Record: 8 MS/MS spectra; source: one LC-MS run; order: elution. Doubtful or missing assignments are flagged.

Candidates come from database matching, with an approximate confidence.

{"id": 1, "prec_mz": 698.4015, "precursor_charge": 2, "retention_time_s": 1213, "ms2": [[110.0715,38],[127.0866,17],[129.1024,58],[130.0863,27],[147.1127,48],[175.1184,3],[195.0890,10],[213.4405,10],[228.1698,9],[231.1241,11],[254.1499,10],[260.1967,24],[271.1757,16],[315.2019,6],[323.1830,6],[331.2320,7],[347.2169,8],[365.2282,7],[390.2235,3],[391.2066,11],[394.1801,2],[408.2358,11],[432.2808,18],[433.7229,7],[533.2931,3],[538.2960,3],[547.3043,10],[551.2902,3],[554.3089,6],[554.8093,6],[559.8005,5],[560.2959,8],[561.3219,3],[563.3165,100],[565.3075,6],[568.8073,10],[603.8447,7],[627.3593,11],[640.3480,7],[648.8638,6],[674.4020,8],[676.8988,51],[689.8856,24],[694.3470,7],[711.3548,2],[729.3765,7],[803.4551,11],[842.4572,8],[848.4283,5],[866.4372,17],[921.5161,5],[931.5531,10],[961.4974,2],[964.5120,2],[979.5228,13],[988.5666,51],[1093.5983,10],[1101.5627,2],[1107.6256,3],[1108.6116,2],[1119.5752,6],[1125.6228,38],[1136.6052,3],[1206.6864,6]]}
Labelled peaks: 147.1127 -> y1; 260.1967 -> y2; 331.2320 -> y3; 432.2808 -> y4; 561.3219 -> y5; 674.4020 -> y6; 803.4551 -> y7; 931.5531 -> y8; 988.5666 -> y9; 1125.6228 -> y10; 563.3165 -> y10 2+; 648.8638 -> y11 2+; 271.1757 -> b2; 408.2358 -> b3; 964.5120 -> b8; 533.2931 -> b9 2+; 1136.6052 -> b10; 568.8073 -> b10 2+; 129.1024 -> y1-H2O; 130.0863 -> y1-NH3; 1107.6256 -> y10-H2O; 1108.6116 -> y10-NH3; 554.3089 -> y10-H2O 2+; 554.8093 -> y10-NH3 2+; 640.3480 -> y11-NH3 2+; 254.1499 -> b2-NH3; 390.2235 -> b3-H2O; 391.2066 -> b3-NH3; 1119.5752 -> b10-NH3; 559.8005 -> b10-H2O 2+; 560.2959 -> b10-NH3 2+; 689.8856 -> prec-NH3 2+; 195.0890 -> int. HG; 323.1830 -> int. HGK; 110.0715 -> imm. H
Peptide matches:
1) VK(carb)HGKEIETAIK: 85%
Mods: carbamylation on K2; Chemical formula: C61H106N18O19; Calculated monoisotopic mass: 1394.7882 Da; Observed mass: 1394.788 Da

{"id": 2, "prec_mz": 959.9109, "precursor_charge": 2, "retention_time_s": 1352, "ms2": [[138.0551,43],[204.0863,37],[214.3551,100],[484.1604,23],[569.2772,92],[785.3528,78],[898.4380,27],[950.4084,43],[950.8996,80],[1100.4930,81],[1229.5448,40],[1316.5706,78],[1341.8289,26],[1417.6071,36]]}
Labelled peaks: 569.2772 -> y4; 785.3528 -> y6; 898.4380 -> y7; 1100.4930 -> y9; 1229.5448 -> y10; 1316.5706 -> y11; 1417.6071 -> y12; 484.1604 -> b5-NH3; 950.4084 -> prec-H2O 2+; 950.8996 -> prec-NH3 2+
Peptide matches:
1) QGAEDTSESDISEHEQR with an M+1 precursor: 90%
Mods: none; Chemical formula: C74H116N24O36; Calculated monoisotopic mass: 1916.7984 Da; Observed mass: 1917.807 Da (M+1 peak)

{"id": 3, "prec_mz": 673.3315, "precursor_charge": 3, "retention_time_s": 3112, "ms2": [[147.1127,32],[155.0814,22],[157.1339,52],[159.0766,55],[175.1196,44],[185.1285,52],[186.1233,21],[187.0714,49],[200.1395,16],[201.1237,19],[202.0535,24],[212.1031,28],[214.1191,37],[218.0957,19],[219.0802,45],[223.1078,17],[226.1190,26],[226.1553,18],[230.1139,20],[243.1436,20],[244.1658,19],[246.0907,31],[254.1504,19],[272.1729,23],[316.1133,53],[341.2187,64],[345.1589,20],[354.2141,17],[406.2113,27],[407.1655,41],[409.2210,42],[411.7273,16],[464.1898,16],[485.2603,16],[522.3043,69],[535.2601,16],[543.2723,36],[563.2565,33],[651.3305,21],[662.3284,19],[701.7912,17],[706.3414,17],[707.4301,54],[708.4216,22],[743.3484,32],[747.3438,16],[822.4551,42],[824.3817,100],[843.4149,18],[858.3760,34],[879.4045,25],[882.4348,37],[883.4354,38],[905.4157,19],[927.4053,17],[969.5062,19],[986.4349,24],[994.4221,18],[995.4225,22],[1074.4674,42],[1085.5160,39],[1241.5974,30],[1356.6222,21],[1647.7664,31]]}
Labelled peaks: 175.1196 -> y1; 409.2210 -> y3; 522.3043 -> y4; 707.4301 -> y6; 354.2141 -> y6 2+; 822.4551 -> y7; 411.7273 -> y7 2+; 969.5062 -> y8; 485.2603 -> y8 2+; 219.0802 -> b2; 155.0814 -> b2-CH4SO; 651.3305 -> prec-CH4SO 3+
Peptide matches:
1) AM(ox)IKEVDEDFDGKISFR with an M+2 precursor: 90%
Mods: oxidation on M2; Chemical formula: C88H138N22O30S; Calculated monoisotopic mass: 2014.9670 Da; Observed mass: 2016.973 Da (M+2 peak)

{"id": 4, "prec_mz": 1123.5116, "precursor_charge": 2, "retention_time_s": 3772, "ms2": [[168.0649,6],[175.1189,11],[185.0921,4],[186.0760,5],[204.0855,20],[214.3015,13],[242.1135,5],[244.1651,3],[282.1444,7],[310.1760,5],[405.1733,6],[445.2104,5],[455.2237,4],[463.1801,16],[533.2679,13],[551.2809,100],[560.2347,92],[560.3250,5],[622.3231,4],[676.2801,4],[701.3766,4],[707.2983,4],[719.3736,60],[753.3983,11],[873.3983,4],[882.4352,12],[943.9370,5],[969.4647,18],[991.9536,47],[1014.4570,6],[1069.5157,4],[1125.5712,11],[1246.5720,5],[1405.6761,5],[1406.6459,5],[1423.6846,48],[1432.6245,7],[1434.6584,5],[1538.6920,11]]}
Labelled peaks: 310.1760 -> y2; 551.2809 -> y5; 622.3231 -> y6; 719.3736 -> y7; 882.4352 -> y8; 969.4647 -> y9; 1125.5712 -> y11; 1423.6846 -> y14; 1538.6920 -> y15; 991.9536 -> y19 2+; 707.2983 -> b6; 533.2679 -> y5-H2O; 1405.6761 -> y14-H2O; 1406.6459 -> y14-NH3; 185.0921 -> int. PS; 242.1135 -> int. PGS; 282.1444 -> int. PPS; 405.1733 -> int. PGSY; 445.2104 -> int. PPSY; 455.2237 -> int. PSNGV; 463.1801 -> int. PSYD; 560.2347 -> int. PPSYD
Peptide matches:
1) FDPPSYDPSNGVSYPAPGSYK with an M+1 precursor: 99%
Mods: none; Chemical formula: C103H141N23O34; Calculated monoisotopic mass: 2244.0011 Da; Observed mass: 2245.009 Da (M+1 peak)

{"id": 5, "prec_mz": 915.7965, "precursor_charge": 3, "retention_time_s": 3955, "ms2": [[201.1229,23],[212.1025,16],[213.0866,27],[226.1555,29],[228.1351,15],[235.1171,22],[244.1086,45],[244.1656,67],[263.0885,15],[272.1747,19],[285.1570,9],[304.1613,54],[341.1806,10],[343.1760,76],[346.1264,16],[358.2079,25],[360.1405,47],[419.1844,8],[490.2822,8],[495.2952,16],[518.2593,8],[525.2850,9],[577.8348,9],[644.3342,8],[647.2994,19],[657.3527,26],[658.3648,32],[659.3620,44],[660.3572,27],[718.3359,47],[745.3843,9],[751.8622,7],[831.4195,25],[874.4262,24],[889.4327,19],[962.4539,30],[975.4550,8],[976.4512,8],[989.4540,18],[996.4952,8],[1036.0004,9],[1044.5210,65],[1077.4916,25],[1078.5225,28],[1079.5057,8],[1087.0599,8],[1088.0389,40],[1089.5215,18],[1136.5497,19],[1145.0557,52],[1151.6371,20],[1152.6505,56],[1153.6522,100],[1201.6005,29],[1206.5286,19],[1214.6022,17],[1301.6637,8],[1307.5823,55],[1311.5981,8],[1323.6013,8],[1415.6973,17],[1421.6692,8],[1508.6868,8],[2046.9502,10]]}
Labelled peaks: 244.1656 -> y2; 358.2079 -> y3; 644.3342 -> y6; 745.3843 -> y7; 874.4262 -> y8; 989.4540 -> y9; 889.4327 -> y15 2+; 1044.5210 -> y18 2+; 1088.0389 -> y19 2+; 1145.0557 -> y20 2+; 1201.6005 -> y21 2+; 343.1760 -> b3; 226.1555 -> y2-H2O; 341.1806 -> y3-NH3; 285.1570 -> y5-H2O 2+; 1036.0004 -> y18-NH3 2+; 1136.5497 -> y20-NH3 2+; 346.1264 -> int. DET
Peptide matches:
1) VGWLNSPNVYIRQEVDETGTQNPK with an M+1 precursor: 90%
Mods: none; Chemical formula: C120H186N34O40; Calculated monoisotopic mass: 2743.3566 Da; Observed mass: 2744.368 Da (M+1 peak)

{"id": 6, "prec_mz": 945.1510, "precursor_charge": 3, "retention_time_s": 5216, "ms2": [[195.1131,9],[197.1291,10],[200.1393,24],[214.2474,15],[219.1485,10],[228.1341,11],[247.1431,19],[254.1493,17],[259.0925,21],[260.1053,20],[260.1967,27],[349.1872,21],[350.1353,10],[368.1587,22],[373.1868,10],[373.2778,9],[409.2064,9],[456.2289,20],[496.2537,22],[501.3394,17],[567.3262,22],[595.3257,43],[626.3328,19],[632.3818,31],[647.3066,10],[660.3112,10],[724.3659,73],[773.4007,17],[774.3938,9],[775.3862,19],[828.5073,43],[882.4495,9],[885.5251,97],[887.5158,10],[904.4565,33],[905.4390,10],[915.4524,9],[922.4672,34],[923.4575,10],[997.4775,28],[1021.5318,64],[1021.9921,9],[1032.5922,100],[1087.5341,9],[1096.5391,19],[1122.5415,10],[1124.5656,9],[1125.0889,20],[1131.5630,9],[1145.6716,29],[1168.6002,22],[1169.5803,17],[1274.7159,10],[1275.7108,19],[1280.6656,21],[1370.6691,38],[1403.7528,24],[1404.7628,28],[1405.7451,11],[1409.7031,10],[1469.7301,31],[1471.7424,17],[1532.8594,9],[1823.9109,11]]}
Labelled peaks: 260.1967 -> y2; 882.4495 -> y7; 997.4775 -> y8; 1096.5391 -> y9; 1280.6656 -> y11; 1409.7031 -> y12; 1823.9109 -> y16; 1124.5656 -> y20 2+; 228.1341 -> b2; 200.1393 -> a2
Peptide matches:
1) LNTDAAPTILGEDLEALVDYEN(deam)SKLK: 80%
Observed mass: 2832.431 Da

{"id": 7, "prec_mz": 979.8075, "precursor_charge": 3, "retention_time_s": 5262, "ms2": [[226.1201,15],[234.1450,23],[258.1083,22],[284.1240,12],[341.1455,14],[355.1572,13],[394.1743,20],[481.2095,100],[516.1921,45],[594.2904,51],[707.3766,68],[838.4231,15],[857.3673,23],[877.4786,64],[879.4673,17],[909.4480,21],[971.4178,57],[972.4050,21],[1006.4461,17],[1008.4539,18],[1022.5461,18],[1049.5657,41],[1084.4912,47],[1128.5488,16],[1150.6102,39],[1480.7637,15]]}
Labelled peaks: 234.1450 -> y2; 394.1743 -> y3; 481.2095 -> y4; 594.2904 -> y5; 707.3766 -> y6; 877.4786 -> y8; 1049.5657 -> y10; 1150.6102 -> y11; 516.1921 -> b5; 857.3673 -> b8; 971.4178 -> b9; 1084.4912 -> b10; 258.1083 -> int. EQ
Peptide matches:
1) SPDTDPMLNLMSVGAEQTATGILLSC(cam)SK with an M+1 precursor: 90%
Mods: carbamidomethylation on C26; Chemical formula: C122H206N32O45S3; Calculated monoisotopic mass: 2935.3977 Da; Observed mass: 2936.401 Da (M+1 peak)

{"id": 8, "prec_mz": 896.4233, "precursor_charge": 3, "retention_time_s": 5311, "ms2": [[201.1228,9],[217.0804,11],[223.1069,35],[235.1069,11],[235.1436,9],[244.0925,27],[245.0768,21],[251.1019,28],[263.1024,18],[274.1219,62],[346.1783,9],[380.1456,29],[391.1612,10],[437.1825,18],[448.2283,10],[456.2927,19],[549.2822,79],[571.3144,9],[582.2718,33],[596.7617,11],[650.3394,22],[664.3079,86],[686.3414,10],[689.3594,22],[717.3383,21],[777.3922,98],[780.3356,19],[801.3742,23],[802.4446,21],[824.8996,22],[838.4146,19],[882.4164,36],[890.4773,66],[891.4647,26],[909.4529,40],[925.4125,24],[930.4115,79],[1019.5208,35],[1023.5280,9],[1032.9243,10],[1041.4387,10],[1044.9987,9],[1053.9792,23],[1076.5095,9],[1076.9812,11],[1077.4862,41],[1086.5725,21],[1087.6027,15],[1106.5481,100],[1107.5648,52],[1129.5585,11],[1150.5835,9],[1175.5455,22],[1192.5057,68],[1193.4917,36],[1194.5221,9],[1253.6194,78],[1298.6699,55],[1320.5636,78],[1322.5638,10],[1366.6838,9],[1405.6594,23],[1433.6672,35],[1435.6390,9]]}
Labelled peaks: 448.2283 -> y3; 549.2822 -> y4; 664.3079 -> y5; 777.3922 -> y6; 890.4773 -> y7; 1019.5208 -> y8; 1106.5481 -> y9; 1253.6194 -> y10; 1366.6838 -> y11; 456.2927 -> b4; 571.3144 -> b5; 686.3414 -> b6; 801.3742 -> b7; 930.4115 -> b8; 1077.4862 -> b9; 1192.5057 -> b10; 596.7617 -> b10 2+; 1320.5636 -> b11; 1433.6672 -> b12; 717.3383 -> b12 2+; 1405.6594 -> a12; 217.0804 -> int. SE; 235.1069 -> int. FS; 244.0925 -> int. DQ; 245.0768 -> int. DE; 263.1024 -> int. FD; 274.1219 -> int. C(cam)I; 391.1612 -> int. FDQ
Peptide matches:
1) TRVVDDDEFDQLFSEILDTC(cam)IR with an M+1 precursor: 99%
Mods: carbamidomethylation on C20; Chemical formula: C115H180N30O42S; Calculated monoisotopic mass: 2685.2592 Da; Observed mass: 2686.248 Da (M+1 peak)

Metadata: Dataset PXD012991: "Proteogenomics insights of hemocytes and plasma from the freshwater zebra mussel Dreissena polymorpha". Biological source: Dreissena polymorpha. Digested with trypsin. Spectrometer: Q Exactive.